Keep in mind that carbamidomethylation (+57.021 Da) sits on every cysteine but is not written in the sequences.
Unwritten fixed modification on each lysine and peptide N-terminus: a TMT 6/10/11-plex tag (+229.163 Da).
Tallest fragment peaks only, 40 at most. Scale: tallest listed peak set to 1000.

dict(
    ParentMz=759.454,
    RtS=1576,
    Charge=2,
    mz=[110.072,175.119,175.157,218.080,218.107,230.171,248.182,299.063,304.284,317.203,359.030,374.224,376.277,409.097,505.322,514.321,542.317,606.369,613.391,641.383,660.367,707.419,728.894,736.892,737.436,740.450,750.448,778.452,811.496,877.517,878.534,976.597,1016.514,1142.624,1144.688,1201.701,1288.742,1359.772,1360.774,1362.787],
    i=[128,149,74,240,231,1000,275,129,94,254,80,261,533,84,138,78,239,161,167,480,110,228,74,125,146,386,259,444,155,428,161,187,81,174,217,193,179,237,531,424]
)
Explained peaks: 376.277 is y1; 505.322 is y2; 606.369 is y3; 707.419 is y4; 778.452 is y5; 877.517 is y6; 976.597 is y7; 1144.688 is y9; 1201.701 is y10; 317.203 is b1; 374.224 is b2; 542.317 is b4; 641.383 is b5; 740.450 is b6; 811.496 is b7; 1142.624 is b10; 514.321 is a4; 613.391 is a5; 750.448 is precursor-H2O^2; 230.171 is cleaved tag
Sequence: SGPAVVATTEK, 0.99
Molecular formula: C61[13C]8H118N14[15N]2O21
Theoretical neutral mass: 1516.8867 Da
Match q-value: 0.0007
Neutral mass: 1516.893 Da
Cleavage: one end was not made by the enzyme
Order taken from the database: P3-A4

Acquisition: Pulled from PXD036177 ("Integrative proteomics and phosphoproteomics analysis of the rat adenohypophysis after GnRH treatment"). The sample analysed here came from Rattus norvegicus. The protease here was trypsin. Acquired on Q Exactive HF with HCD.